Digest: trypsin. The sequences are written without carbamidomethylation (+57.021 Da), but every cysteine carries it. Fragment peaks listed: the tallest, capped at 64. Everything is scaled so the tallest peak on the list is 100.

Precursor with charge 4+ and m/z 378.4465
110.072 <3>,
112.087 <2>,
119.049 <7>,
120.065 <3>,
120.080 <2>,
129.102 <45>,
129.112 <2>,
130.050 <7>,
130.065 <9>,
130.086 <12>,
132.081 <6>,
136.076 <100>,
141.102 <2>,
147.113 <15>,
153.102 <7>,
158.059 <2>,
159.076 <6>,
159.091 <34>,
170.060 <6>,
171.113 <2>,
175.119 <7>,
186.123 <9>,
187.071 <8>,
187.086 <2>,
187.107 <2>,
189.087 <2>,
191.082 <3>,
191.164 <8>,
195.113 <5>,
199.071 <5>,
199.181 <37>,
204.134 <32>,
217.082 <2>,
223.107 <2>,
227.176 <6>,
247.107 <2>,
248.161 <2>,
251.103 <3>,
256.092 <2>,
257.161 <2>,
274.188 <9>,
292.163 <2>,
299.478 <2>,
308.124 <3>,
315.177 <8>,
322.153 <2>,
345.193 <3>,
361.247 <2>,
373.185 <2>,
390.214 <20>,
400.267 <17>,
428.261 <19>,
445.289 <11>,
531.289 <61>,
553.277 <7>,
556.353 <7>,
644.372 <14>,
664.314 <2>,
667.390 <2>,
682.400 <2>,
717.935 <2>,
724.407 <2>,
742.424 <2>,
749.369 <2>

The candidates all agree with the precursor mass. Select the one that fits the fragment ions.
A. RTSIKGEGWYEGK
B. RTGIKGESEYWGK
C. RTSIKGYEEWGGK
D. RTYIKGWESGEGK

(B)

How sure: 99%
Identified fragments: 112.087 [imm R-17]; 129.102 [y1-18]; 129.112 [a1]; 130.086 [y1-17]; 136.076 [imm Y]; 147.113 [y1]; 159.076 [internal-TG]; 159.091 [imm W]; 171.113 [internal-GI]; 186.123 [b5^3]; 187.071 [internal-GE]; 187.107 [y2-17]; 189.087 [internal-ES-28]; 199.071 [internal-ES-18]; 204.134 [y2]; 217.082 [internal-ES]; 315.177 [b3]; 373.185 [y3-17]; 390.214 [y3]; 400.267 [a4]; 428.261 [b4]; 553.277 [y4]; 556.353 [b5]; 664.314 [y5-18]; 724.407 [b7-18]; 742.424 [b7]